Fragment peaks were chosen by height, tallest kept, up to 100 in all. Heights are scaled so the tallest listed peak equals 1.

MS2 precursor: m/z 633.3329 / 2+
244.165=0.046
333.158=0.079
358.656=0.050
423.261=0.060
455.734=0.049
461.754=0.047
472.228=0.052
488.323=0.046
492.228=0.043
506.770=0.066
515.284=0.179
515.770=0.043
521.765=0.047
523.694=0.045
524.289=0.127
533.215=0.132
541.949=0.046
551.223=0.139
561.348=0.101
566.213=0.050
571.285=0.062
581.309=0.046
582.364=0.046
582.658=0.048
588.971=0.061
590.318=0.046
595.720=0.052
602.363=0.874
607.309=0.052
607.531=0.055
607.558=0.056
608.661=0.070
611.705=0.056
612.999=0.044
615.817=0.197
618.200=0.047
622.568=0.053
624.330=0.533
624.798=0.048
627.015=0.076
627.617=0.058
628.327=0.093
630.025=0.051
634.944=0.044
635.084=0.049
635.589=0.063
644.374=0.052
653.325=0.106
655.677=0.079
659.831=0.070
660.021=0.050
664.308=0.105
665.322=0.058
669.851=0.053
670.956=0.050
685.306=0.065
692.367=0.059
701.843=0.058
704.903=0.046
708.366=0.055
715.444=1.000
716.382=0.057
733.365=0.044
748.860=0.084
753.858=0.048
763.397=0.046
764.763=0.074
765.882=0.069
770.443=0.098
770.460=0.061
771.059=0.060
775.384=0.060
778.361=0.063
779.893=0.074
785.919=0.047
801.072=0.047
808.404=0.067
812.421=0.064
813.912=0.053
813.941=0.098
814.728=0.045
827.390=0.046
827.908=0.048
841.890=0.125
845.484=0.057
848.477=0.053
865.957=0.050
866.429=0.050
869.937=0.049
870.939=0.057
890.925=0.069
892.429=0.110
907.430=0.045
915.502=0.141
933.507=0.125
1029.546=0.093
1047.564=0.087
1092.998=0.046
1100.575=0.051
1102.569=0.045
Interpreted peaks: 333.158 [b3], 488.323 [y4], 515.284 [y8-H2O^2+], 515.770 [y8-NH3^2+], 524.289 [y8^2+], 533.215 [b4-H2O], 551.223 [b4], 602.363 [y5], 624.330 [precursor-H2O^2+], 664.308 [b5], 715.444 [y6], 778.361 [b6], 915.502 [y7-H2O], 933.507 [y7], 1029.546 [y8-H2O], 1047.564 [y8], 1100.575 [y9-H2O]
Peptide candidates:
1) FANW[Dioxidation]INSIIR, probability 0.90
Modifications: dioxidation on W4 | Elemental formula: C58H88N16O16 | Bonds covered: 5 of 9 | Protein match: Elastase, neutrophil expressed (ELANE, G3MWP1) | Position in protein: 238-247 | Protein's organism: Bos taurus | Precursor neutral mass: 1264.651 Da

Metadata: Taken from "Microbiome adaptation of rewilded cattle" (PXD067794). Taxonomy: Bos taurus. Sample conditions: material: feces; setting: rewilded free-ranging herd, forest and coastal foraging; extract: microbial cell protein, in-gel tryptic digest. The peptides come from proteins digested with trypsin. Acquired on timsTOF Pro.